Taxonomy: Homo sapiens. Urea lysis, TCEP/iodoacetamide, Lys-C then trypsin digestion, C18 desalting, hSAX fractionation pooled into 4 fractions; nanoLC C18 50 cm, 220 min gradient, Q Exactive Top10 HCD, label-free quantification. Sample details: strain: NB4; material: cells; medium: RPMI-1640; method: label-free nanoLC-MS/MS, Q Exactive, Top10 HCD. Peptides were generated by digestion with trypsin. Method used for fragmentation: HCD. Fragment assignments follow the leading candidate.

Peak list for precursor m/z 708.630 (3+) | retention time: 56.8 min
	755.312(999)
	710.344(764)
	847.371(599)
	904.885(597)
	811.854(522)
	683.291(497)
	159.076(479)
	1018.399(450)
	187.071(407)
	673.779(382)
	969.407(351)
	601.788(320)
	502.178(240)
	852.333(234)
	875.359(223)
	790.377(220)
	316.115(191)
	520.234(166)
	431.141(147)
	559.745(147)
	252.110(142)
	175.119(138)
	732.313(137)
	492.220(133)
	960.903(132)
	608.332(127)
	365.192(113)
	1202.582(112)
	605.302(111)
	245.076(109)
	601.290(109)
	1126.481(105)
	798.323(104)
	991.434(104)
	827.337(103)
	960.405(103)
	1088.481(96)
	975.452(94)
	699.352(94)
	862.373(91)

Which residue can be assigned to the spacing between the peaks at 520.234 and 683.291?
The distance between the peaks is 163.057, which fits the residue mass of tyrosine (Y), 163.063.

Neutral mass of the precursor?
First m/z − 1.00728, then × 3: 2122.868 Da.

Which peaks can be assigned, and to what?
y12(2+) at 755.31, y14(2+) at 847.37, y15(2+) at 904.89, y13(2+) at 811.85, y5 at 683.29, a2 at 159.08, y8 at 1018.40, b2 at 187.07, y11(2+) at 673.78, y16(2+) at 969.41, b5 at 502.18, b3 at 316.12, y4 at 520.23, b4 at 431.14, y1 at 175.12, internal YGRN(+0.98) at 492.22, y16-H2O(2+) isotope at 960.90, internal ED at 245.08, y6 at 798.32, y16-H2O(2+) at 960.41

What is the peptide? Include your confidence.
1. DAEDAIYGRN(+0.98)GYDYGQC(+57.02)R, probability 99%

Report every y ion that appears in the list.
y1, y4, y5, y6, y8, y11, y12, y13, y14, y15 and y16.